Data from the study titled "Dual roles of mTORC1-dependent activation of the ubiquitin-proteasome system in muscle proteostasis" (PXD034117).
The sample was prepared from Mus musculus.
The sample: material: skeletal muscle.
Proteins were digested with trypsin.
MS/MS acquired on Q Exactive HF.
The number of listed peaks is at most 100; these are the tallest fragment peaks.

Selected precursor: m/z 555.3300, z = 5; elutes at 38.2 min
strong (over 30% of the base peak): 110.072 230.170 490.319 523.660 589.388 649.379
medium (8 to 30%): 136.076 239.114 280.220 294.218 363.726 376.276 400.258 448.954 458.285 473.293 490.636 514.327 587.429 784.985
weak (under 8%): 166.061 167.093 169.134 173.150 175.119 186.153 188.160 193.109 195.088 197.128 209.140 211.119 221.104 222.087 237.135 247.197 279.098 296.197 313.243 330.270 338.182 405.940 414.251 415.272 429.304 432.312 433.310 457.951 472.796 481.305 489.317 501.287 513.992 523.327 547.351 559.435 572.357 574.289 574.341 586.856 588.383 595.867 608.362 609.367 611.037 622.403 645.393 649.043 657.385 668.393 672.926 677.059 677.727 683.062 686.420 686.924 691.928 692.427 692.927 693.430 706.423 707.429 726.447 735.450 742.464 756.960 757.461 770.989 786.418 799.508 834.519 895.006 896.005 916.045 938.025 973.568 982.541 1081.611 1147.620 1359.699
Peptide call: (+229.16)-K(+229.16)PDSK(+229.16)EPVVYDTHVNK(+229.16) (0.99)
Mods: a TMT 6/10/11-plex tag on the N-terminus, a TMT 6/10/11-plex tag on K1, a TMT 6/10/11-plex tag on K5 and a TMT 6/10/11-plex tag on K16
Elemental formula: C114[13C]16H210N26[15N]4O35
Calculated mass: 2771.5993 Da
Matched intensity: 74%
Cleavages seen: 13 of 15
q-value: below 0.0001
Protein's organism: Mus musculus
Measured neutral mass: 2771.614 Da
Peak annotations: 110.072 = immonium H | 136.076 = immonium Y | 169.134 = internal PV-CO | 197.128 = internal PV | 209.140 = internal HV-CO | 211.119 = internal TH-CO | 221.104 = internal TH-H2O | 230.170 = cleaved tag | 237.135 = internal HV | 239.114 = internal TH | 279.098 = internal YD | 294.218 = b1++ | 296.197 = internal PVV | 338.182 = internal THV | 363.726 = y4++ | 376.276 = y1 | 400.258 = b3++ | 414.251 = y5++ | 415.272 = b5+++ | 458.285 = b6+++ | 473.293 = y2-NH3 | 490.319 = y2 | 490.636 = b7+++ | 523.660 = b8+++ | 559.435 = a1 | 572.357 = y3-NH3 | 574.289 = internal PVVYD | 574.341 = internal SK(+229.16)E | 587.429 = b1 | 589.388 = y3 | 611.037 = b10+++ | 622.403 = b5++ | 649.379 = b11+++ | 683.062 = b12+++ | 686.924 = b6++ | 726.447 = y4 | 735.450 = b7++ | 784.985 = b8++ | 786.418 = internal PDSK(+229.16)E | 799.508 = b3 | 834.519 = b9++ | 916.045 = b10++ | 973.568 = b11++